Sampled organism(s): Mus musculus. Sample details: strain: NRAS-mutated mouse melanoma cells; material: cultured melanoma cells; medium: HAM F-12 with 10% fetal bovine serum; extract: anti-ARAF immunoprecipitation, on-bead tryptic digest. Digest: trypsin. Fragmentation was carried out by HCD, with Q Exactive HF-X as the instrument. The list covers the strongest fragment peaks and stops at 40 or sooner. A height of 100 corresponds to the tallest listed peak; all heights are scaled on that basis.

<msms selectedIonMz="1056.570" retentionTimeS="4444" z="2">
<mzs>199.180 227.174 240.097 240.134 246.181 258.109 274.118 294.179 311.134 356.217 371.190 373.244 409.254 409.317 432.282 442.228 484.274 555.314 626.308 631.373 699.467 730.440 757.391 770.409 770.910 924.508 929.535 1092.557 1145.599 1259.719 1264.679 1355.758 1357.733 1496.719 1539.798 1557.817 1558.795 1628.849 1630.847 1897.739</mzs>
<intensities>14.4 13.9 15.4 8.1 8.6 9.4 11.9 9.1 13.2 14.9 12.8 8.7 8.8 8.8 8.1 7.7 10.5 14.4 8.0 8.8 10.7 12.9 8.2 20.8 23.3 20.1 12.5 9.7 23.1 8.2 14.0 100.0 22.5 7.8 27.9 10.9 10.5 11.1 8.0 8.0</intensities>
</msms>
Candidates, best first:
1. LLEQAW[Oxidation]PLSEAQVQASVVK - 90%
PTMs: oxidation on W6; Elemental formula: C95H154N24O30; Theoretical neutral mass: 2111.1263 Da; Source protein: Treacle protein (Tcof1, O08784); Position in protein: 1143-1161; Neutral mass: 2111.125 Da; Order not fixed by the main ion series: P7-L8, S9-E10, A11-Q12, Q14-A15, S16-V17, V18-K19
Interpreted peaks: y2 246.181, y4 432.282, y6 631.373, y7 730.440, y9 929.535, y11 1145.599, y13 1355.758, y14 1557.817, y15 1628.849, b2 227.174, b3 356.217, b4 484.274, b5 555.314, b6 757.391, y14-H2O 1539.798, y14-H2O(2+) 770.409, y14-NH3(2+) 770.910, a2 199.180, internal EQ-H2O 240.097, internal EQ 258.109, internal AW[Oxidation] 274.118, internal LEQ 371.190, internal LEQA 442.228, internal PLSEAQ 626.308